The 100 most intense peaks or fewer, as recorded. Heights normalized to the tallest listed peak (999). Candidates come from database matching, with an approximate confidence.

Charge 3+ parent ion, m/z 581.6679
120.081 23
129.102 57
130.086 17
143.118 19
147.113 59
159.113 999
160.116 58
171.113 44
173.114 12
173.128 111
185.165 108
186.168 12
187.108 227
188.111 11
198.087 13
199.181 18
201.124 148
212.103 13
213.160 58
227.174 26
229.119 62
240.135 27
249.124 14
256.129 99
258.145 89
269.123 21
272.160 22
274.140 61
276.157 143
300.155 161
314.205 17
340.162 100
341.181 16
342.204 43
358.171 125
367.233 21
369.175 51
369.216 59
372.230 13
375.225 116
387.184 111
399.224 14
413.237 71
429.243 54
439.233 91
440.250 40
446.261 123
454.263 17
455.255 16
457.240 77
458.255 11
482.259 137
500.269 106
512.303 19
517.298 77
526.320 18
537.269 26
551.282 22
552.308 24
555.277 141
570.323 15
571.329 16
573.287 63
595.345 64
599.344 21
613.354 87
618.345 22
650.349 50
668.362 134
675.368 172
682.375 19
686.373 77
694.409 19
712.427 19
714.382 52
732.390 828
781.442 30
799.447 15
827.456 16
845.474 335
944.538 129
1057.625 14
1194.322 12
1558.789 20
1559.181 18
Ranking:
* SVSLADLIVLGGTAAVEK (confidence 0.99)
Formula: C77H135N19O26 | Calculated mass: 1741.9826 Da | Error: -0.4 ppm | Explained intensity: 80% | Cleavages seen: 14 of 17 | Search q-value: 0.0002 | Observed mass: 1741.982 Da
Interpreted peaks:
m/z 129.102: y1-H2O
m/z 130.086: y1-NH3
m/z 143.118: int(LG-CO)
m/z 147.113: y1
m/z 159.113: a2
m/z 160.116: a2+i
m/z 171.113: int(LG)
m/z 173.128: int(SL-CO)
m/z 185.165: int(IV-CO)
m/z 186.168: int(IV-CO)+i
m/z 187.108: b2
m/z 188.111: b2+i
m/z 199.181: int(LI-CO)
m/z 201.124: int(SL)
m/z 213.160: int(IV)
m/z 227.174: int(LI)
m/z 229.119: int(DL)
m/z 256.129: b3-H2O
m/z 258.145: y2-H2O
m/z 272.160: int(SLA)
m/z 274.140: b3
m/z 276.157: y2
m/z 300.155: int(LAD)
m/z 342.204: int(DLI)
m/z 369.216: b4-H2O
m/z 375.225: y3
m/z 387.184: int(SLAD)
m/z 413.237: int(LADL)
m/z 440.250: b5-H2O
m/z 446.261: y4
m/z 500.269: y5-NH3
m/z 517.298: y5
m/z 555.277: b6-H2O
m/z 573.287: b6
m/z 618.345: y6
m/z 668.362: b7-H2O
m/z 675.368: y7
m/z 686.373: b7
m/z 714.382: y8-H2O
m/z 732.390: y8
m/z 781.442: b8-H2O
m/z 827.456: y9-H2O
m/z 845.474: y9
m/z 944.538: y10
m/z 1057.625: y11

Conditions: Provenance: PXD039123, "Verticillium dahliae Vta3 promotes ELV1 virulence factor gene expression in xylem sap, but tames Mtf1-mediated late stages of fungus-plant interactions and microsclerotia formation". Sample: Verticillium dahliae JR2. The study examines how the transcription factor Vta3 of the tomato wilt fungus Verticillium dahliae controls virulence genes and the regulator Mtf1. For proteomics, GFP-Trap pull-downs from the wild type, a free-GFP strain and a Vta3-GFP strain tested whether Mtf1 co-purifies with Vta3. The proteins were cleaved with trypsin. These spectra were measured on Q Exactive HF. Peaks come from MaxQuant's processed lists, in which most multiply charged fragments are given as 1+.